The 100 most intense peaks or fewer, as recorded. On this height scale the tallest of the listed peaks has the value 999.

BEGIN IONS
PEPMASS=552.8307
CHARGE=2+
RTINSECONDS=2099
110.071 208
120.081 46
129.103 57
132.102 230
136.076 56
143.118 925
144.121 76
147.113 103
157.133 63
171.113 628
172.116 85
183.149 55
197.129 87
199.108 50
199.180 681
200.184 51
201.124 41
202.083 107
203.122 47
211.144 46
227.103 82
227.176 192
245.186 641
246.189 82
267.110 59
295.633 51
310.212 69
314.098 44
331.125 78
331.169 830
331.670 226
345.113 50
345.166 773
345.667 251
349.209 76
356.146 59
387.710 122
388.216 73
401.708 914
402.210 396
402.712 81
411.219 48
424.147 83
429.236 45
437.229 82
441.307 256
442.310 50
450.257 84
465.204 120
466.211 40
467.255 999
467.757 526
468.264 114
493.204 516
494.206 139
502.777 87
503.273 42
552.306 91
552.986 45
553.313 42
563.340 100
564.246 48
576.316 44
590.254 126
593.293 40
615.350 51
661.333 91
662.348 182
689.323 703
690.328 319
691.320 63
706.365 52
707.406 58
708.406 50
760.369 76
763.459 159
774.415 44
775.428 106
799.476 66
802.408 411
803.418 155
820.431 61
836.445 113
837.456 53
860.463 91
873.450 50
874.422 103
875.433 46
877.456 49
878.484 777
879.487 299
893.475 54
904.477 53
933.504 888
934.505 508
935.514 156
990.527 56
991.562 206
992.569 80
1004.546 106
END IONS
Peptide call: IIDSILTTTK - 99%
Mods: none
Molecular formula: C49H89N11O17
Calculated mass: 1103.6438 Da
Precursor error: +2.8 ppm
Cleavages seen: 8 of 9
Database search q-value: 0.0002
Neutral mass: 1103.647 Da
Peak identities: 129.103 (y1-H2O+) | 147.113 (y1+) | 199.180 (a2+) | 200.184 (a2+ iso1) | 227.176 (b2+) | 349.209 (y3+) | 411.219 (b4-H2O+) | 429.236 (b4+) | 450.257 (y4+) | 563.340 (y5+) | 763.459 (y7+) | 878.484 (y8+) | 879.487 (y8+ iso1) | 991.562 (y9+) | 992.569 (y9+ iso1)

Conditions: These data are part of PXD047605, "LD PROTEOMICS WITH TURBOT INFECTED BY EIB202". Biological source: Scophthalmus maximus. Experimental condition: material: liver lipid droplets; time: 48 hours post-injection; treatment: PBS injection (control). Digestion: trypsin. Measured on Q Exactive HF (HCD).